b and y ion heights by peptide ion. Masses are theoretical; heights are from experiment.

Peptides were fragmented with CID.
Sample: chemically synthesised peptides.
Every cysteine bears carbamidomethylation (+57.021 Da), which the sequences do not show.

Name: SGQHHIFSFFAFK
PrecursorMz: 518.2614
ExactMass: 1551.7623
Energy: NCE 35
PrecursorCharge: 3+
mass_to_charge: [183.113, 256.647, 273.119, 274.122, 294.181, 330.664, 365.218, 373.697, 404.198, 410.178, 447.231, 503.773, 512.287, 521.249, 547.237, 572.303, 594.783, 630.301, 640.832, 659.355, 660.321, 703.836, 704.862, 733.372, 746.387, 807.390, 893.456, 894.422, 1006.540, 1041.490, 1143.599, 1259.596]
I: [2, 3, 4, 8, 11, 48, 13, 2, 61, 5, 27, 17, 82, 2, 56, 26, 35, 76, 61, 27, 41, 16, 12, 13, 100, 15, 71, 34, 6, 1, 3, 3]
assignment: ["y3^2+", "y4^2+", "b3", "b5^2+", "y2", "b6^2+", "y3", "y6^2+", "b7^2+", "b4", "y7^2+", "y8^2+", "y4", "b9^2+", "b5", "y9^2+", "b10^2+", "b11^2+", "y10^2+", "y5", "b6", "b12^2+", "y11^2+", "y12^2+", "y6", "b7", "y7", "b8", "y8", "b9", "y9", "b11"]

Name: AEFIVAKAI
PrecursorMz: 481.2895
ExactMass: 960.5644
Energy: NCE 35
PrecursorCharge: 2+
mass_to_charge: [201.087, 203.139, 331.234, 348.155, 380.224, 381.250, 402.271, 415.742, 445.771, 461.239, 501.340, 560.308, 614.424, 631.345, 759.440, 761.492, 830.477]
I: [35, 34, 27, 40, 6, 40, 61, 21, 2, 48, 100, 40, 48, 37, 54, 83, 80]
assignment: ["b2", "y2", "y3", "b3", "b7^2+", "y7^2+", "y4", "b8^2+", "y8^2+", "b4", "y5", "b5", "y6", "b6", "b7", "y7", "b8"]

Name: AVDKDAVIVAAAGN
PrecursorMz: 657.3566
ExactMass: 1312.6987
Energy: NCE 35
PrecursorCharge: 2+
mass_to_charge: [190.082, 261.119, 332.156, 403.194, 414.235, 456.263, 491.782, 502.262, 527.301, 529.262, 562.819, 572.304, 591.330, 600.299, 615.346, 699.367, 714.414, 812.451, 911.520, 982.557, 1053.594, 1124.631, 1143.600, 1181.652]
I: [2, 13, 12, 56, 1, 5, 26, 51, 67, 5, 54, 3, 37, 9, 39, 44, 6, 74, 100, 29, 28, 12, 1, 4]
assignment: ["y2", "y3", "y4", "y5", "b4", "b9^2+", "b10^2+", "y6", "b11^2+", "b5", "b12^2+", "y12^2+", "b13^2+", "b6", "y7", "b7", "y8", "b8", "b9", "b10", "b11", "b12", "y12", "b13"]

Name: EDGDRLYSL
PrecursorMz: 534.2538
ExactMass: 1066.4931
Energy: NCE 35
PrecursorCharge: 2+
mass_to_charge: [219.134, 245.077, 326.195, 382.197, 417.125, 425.190, 468.707, 469.733, 495.281, 573.226, 651.382, 686.310, 766.409, 823.431, 849.374, 936.406]
I: [100, 14, 26, 28, 5, 5, 55, 78, 6, 3, 6, 14, 2, 17, 62, 18]
assignment: ["y2", "b2", "y5^2+", "y3", "b4", "b7^2+", "b8^2+", "y8^2+", "y4", "b5", "y5", "b6", "y6", "y7", "b7", "b8"]

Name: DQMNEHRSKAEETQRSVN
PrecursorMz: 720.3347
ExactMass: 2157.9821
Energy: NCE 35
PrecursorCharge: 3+
mass_to_charge: [244.093, 375.133, 456.193, 475.262, 489.176, 499.709, 563.757, 581.297, 599.275, 603.321, 618.219, 624.813, 663.796, 702.863, 704.369, 728.318, 755.278, 771.393, 778.842, 833.411, 835.914, 842.871, 892.935, 911.379, 920.921, 958.456, 962.454, 964.437, 998.411, 1013.972, 1033.491]
I: [30, 11, 7, 11, 7, 7, 100, 11, 33, 15, 15, 11, 74, 93, 56, 19, 19, 96, 22, 41, 22, 11, 100, 11, 7, 100, 44, 15, 7, 52, 63]
assignment: ["b2", "b3", "b7^2+", "y4", "b4", "b8^2+", "b9^2+", "y10^2+", "b10^2+", "y5", "b5", "y11^2+", "b11^2+", "y12^2+", "y6", "b12^2+", "b6", "y13^2+", "b13^2+", "y7", "y14^2+", "b14^2+", "y15^2+", "b7", "b15^2+", "y16^2+", "y8", "b16^2+", "b8", "b17^2+", "y9"]

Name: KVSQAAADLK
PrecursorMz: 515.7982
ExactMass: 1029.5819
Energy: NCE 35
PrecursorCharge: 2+
mass_to_charge: [147.113, 228.171, 260.197, 315.203, 375.224, 443.261, 446.261, 451.751, 585.336, 588.335, 656.373, 716.394, 771.400, 803.426, 884.484, 902.494]
I: [1, 4, 65, 2, 3, 1, 3, 2, 3, 7, 3, 3, 100, 43, 9, 24]
assignment: ["y1", "b2", "y2", "b3", "y3", "b4", "y4", "y9^2+", "b6", "y6", "b7", "y7", "b8", "y8", "b9", "y9"]

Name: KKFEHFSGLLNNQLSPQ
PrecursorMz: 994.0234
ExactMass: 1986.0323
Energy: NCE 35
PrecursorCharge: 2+
mass_to_charge: [331.161, 444.245, 533.308, 670.367, 686.347, 708.375, 772.404, 800.390, 817.436, 828.946, 872.462, 904.468, 913.474, 920.989, 929.976, 961.489, 1026.558, 1074.573, 1083.579, 1170.611, 1187.657, 1301.700, 1317.680, 1415.743, 1454.739, 1543.802, 1583.781, 1656.886, 1730.850, 1743.918]
I: [5, 1, 3, 8, 1, 1, 6, 3, 13, 35, 100, 9, 7, 21, 9, 6, 1, 17, 3, 5, 18, 9, 3, 6, 6, 7, 2, 19, 2, 33]
assignment: ["y3", "y4", "b4", "b5", "y6", "b12^2+", "b13^2+", "y7", "b6", "b14^2+", "b15^2+", "b7", "y8", "b16^2+", "y16^2+", "b8", "y9", "b9", "y10", "y11", "b10", "b11", "y12", "b12", "y13", "b13", "y14", "b14", "y15", "b15"]

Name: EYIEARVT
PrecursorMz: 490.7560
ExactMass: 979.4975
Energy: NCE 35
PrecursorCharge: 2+
mass_to_charge: [219.134, 288.161, 293.113, 344.703, 375.235, 381.693, 406.197, 426.235, 431.227, 446.272, 535.240, 575.315, 606.277, 688.399, 762.378, 851.462, 861.446]
I: [15, 10, 17, 37, 68, 7, 14, 7, 78, 100, 7, 100, 5, 27, 5, 12, 20]
assignment: ["y2", "y5^2+", "b2", "y6^2+", "y3", "b6^2+", "b3", "y7^2+", "b7^2+", "y4", "b4", "y5", "b5", "y6", "b6", "y7", "b7"]

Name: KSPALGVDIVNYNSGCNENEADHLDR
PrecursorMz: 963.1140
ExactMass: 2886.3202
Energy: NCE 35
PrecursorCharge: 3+
mass_to_charge: [290.146, 384.224, 403.230, 485.223, 490.792, 497.308, 540.289, 549.744, 554.330, 606.766, 629.346, 653.398, 655.316, 686.367, 686.781, 715.292, 726.353, 729.883, 758.394, 768.425, 815.829, 855.396, 881.509, 895.431, 897.361, 954.382, 969.438, 980.578, 1003.917, 1016.973, 1060.458, 1081.495, 1094.620, 1098.481, 1117.013, 1117.972, 1167.506, 1174.527, 1196.017, 1212.524, 1243.056, 1252.559, 1257.684, 1288.078, 1299.598, 1336.604, 1357.112, 1371.727, 1372.555, 1380.120, 1429.576, 1458.759, 1515.780, 1516.608, 1630.651, 1675.811, 1907.757, 1918.896]
I: [4, 3, 6, 4, 3, 9, 24, 3, 3, 4, 6, 10, 14, 1, 10, 11, 18, 3, 12, 14, 20, 9, 15, 8, 16, 35, 5, 16, 34, 3, 35, 5, 9, 11, 3, 45, 21, 14, 94, 16, 15, 33, 12, 9, 12, 100, 14, 26, 21, 54, 11, 4, 3, 10, 9, 1, 3, 3]
assignment: ["y2", "b4", "y3", "y8^2+", "b10^2+", "b5", "y4", "y9^2+", "b6", "y10^2+", "b12^2+", "b7", "y5", "b13^2+", "y11^2+", "y12^2+", "y6", "b14^2+", "b15^2+", "b8", "y14^2+", "y7", "b9", "b17^2+", "y15^2+", "y16^2+", "y8", "b10", "y17^2+", "b19^2+", "y18^2+", "b20^2+", "b11", "y9", "b21^2+", "y19^2+", "y20^2+", "b22^2+", "y21^2+", "y10", "b23^2+", "y22^2+", "b12", "y23^2+", "b24^2+", "y24^2+", "b25^2+", "b13", "y11", "y25^2+", "y12", "b14", "b15", "y13", "y14", "b16", "y16", "b18"]

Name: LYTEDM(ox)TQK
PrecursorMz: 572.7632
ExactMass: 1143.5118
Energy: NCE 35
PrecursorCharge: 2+
mass_to_charge: [275.171, 277.155, 376.219, 378.202, 434.689, 507.245, 516.221, 523.254, 622.272, 638.281, 767.324, 769.307, 868.372, 870.355, 998.414, 1031.435]
I: [2, 28, 2, 7, 11, 6, 9, 6, 3, 12, 16, 1, 100, 3, 4, 2]
assignment: ["y2", "b2", "y3", "b3", "y7^2+", "b4", "y8^2+", "y4", "b5", "y5", "y6", "b6", "y7", "b7", "b8", "y8"]

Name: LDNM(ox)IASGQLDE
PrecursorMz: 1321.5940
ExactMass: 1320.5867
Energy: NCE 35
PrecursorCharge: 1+
mass_to_charge: [490.197, 561.251, 603.281, 648.284, 674.318, 719.321, 761.350, 818.371, 832.405, 946.430, 979.440, 1059.514, 1093.483, 1174.541, 1208.510]
I: [6, 1, 7, 9, 22, 31, 7, 11, 19, 61, 12, 72, 19, 100, 6]
assignment: ["b4", "y5", "b5", "y6", "b6", "y7", "b7", "b8", "y8", "b9", "y9", "b10", "y10", "b11", "y11"]